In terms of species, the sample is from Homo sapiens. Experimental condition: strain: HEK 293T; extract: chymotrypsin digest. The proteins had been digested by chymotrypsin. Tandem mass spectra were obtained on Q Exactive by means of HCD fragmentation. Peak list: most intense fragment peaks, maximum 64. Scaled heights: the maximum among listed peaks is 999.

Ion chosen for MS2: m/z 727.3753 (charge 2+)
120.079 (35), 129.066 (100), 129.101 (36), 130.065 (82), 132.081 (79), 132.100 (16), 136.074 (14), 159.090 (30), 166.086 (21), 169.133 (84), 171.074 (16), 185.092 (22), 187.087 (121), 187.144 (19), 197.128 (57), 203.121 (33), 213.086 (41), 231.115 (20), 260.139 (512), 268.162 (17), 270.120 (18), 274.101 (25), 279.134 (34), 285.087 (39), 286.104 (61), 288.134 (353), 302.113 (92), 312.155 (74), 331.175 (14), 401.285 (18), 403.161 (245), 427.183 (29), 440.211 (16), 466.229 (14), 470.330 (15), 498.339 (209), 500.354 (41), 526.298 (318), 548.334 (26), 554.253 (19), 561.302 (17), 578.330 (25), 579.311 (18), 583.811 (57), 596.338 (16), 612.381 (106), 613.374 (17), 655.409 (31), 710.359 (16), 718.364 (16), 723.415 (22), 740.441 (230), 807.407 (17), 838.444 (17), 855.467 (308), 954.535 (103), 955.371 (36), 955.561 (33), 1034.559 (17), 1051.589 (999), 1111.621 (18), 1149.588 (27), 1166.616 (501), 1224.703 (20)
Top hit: TWDPVDQNPRLL (almost certain, 99%)
Modified residues: none
Calculated monoisotopic mass: 1452.7361 Da
Error: -0.1 ppm
Matched intensity: 80%
Bond coverage: 9 of 11
Source protein: Helicase MOV-10 (MOV10, Q9HCE1)
Organism: Homo sapiens
Observed mass: 1452.736 Da
Peaks accounted for:
132.100 → y1
159.090 → imm W
169.133 → int PV-CO
185.092 → int DP-CO
197.128 → int PV
213.086 → int DP
260.139 → a2
270.120 → b2-H2O
288.134 → b2
302.113 → int WD
312.155 → int DPV
401.285 → y3
403.161 → b3
427.183 → int DPVD
440.211 → int PVDQ
498.339 → y4
526.298 → y9++
554.253 → int PVDQN
583.811 → y10++
612.381 → y5
718.364 → precursor-H2O++
723.415 → y6-NH3
740.441 → y6
838.444 → y7-NH3
855.467 → y7
954.535 → y8
1034.559 → y9-NH3
1051.589 → y9
1149.588 → y10-NH3
1166.616 → y10